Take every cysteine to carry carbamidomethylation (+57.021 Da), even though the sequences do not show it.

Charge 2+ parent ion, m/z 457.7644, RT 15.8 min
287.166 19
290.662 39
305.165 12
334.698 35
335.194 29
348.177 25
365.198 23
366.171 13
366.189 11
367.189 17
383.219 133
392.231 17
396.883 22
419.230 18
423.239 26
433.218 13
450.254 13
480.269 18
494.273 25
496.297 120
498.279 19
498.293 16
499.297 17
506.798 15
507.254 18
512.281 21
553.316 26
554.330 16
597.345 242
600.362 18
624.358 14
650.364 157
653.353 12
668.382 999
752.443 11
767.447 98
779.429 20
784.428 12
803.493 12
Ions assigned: 290.662 -> y5-NH3²⁺ | 334.698 -> y6²⁺ | 335.194 -> b6²⁺ | 366.189 -> y3-NH3 | 383.219 -> y3 | 419.230 -> b4 | 496.297 -> y4 | 597.345 -> y5 | 650.364 -> y6-H2O | 668.382 -> y6 | 767.447 -> y7
Best hit: FVATIHAR
Confidence in the match: 99%
Other candidates: n/a
Modifications: none; Calculated mass: 913.5134 Da; Error: +0.9 ppm; Explained intensity: 79%; Bond coverage: 6 of 7; Organism: Caulobacter vibrioides; Measured neutral mass: 913.514 Da; Termini: one end was not made by the enzyme; Residues whose order the peaks leave open: A7-R8

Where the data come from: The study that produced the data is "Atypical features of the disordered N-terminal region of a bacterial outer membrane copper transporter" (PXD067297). Sampled organism(s): Caulobacter vibrioides NA1000. Caulobacter vibrioides strains with mutated or truncated PcoB (outer membrane copper transporter) and PcoA were compared by proteomics of periplasmic/outer membrane fractions. The study asks how the PcoB N-terminal domain affects PcoA and PcoB abundance and stability. Conditions of this sample: strain: NA1000; medium: PYE. Digestion: trypsin. Spectrometer: timsTOF Pro.